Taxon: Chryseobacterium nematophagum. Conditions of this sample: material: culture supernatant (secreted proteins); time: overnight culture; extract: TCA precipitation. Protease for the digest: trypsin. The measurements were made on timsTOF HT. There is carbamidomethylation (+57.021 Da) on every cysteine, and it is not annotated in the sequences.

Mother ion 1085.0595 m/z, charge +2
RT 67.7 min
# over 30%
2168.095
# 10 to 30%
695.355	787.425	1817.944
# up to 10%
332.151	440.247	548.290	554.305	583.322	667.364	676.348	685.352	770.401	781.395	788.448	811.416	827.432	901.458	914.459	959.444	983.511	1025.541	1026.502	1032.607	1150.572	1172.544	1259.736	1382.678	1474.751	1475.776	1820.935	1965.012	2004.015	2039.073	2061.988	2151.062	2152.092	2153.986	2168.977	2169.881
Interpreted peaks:
  787.425 y8
  1150.572 y11 +FTD
  1474.751 y14 +PLN
  811.416 y15^2+ +F
  1817.944 y17 +PV
  1965.012 y18 +F
  548.290 b5
  695.355 b6 +F
  1382.678 b12
  770.401 y8-NH3
  2004.015 y19-H2O
  667.364 a6
Proposed peptides:
1. FGFPVFPLNFTDPATGNISK - good
Monoisotopic mass: 2168.0942 Da
Error: +4.7 ppm
Matched intensity: 33%
Bond coverage: 6 of 19
Protein's organism: Chryseobacterium nematophagum
Residues whose order the peaks leave open: F1-G2, P4-V5, P7-N9, F10-D12, P13-K20